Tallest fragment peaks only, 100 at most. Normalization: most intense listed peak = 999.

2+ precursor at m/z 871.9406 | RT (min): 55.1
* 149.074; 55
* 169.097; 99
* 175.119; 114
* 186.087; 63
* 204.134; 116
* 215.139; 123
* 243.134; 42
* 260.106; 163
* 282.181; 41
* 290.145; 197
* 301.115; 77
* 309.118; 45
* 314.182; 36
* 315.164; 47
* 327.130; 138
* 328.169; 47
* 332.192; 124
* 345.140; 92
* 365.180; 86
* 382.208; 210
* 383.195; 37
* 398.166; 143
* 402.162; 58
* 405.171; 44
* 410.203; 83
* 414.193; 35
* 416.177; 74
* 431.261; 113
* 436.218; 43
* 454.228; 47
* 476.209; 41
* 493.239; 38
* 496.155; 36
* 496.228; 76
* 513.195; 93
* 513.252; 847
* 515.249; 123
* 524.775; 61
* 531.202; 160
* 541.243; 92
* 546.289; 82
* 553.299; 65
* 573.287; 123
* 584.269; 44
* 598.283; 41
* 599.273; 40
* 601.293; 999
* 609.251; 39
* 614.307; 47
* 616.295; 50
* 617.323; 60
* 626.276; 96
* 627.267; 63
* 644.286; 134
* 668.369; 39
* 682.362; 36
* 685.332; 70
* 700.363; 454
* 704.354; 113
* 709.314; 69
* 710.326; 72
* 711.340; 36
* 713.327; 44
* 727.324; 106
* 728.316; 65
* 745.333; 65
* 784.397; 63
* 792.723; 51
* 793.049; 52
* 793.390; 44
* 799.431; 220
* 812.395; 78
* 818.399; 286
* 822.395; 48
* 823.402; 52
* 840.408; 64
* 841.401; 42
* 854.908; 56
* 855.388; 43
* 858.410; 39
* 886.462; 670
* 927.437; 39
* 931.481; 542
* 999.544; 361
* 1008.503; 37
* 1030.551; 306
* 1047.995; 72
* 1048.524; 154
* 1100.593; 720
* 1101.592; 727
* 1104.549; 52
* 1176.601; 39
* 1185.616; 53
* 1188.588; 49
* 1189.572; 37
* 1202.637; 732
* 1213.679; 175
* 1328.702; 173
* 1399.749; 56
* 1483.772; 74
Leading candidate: MQD[Dehydrated]AITAVINSADVQGK (prob. 85%)
Elemental formula: C73H123N21O26S | Calculated monoisotopic mass: 1741.8669 Da | Precursor mass error: -0.1 ppm | Share of listed intensity explained: 36% | Bonds covered: 12 of 16 | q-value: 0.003 | From protein: Allophycocyanin beta chain (apcB, Q01952) | Residues: 1-17 | Precursor neutral mass: 1741.867 Da | Order not shown by the fragments: M1-Q2, D3-I5, G16-K17
Peak identities: 204.134 y2, 260.106 b2, 314.182 y3-H2O, 315.164 y3-NH3, 332.192 y3, 383.195 int. D[Dehydrated]AIT, 410.203 int. QD[Dehydrated]AI, 431.261 y4, 513.252 a5, 541.243 b5, 546.289 y5, 617.323 y6, 685.332 a7, 704.354 y7, 713.327 b7, 784.397 a8, 812.395 b8, 818.399 y8, 931.481 y9, 1030.551 y10, 1101.592 y11, 1185.616 y12-NH3, 1202.637 y12, 1483.772 y15

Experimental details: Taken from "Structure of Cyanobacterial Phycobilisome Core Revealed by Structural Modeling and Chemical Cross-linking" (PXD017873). The sample originates from Synechocystis sp. PCC 6803 substr. GT-S. Experimental condition: treatment: BS3 chemical cross-linking. Peptides were produced with trypsin as the protease. Mass spectrometer used: Q Exactive HF.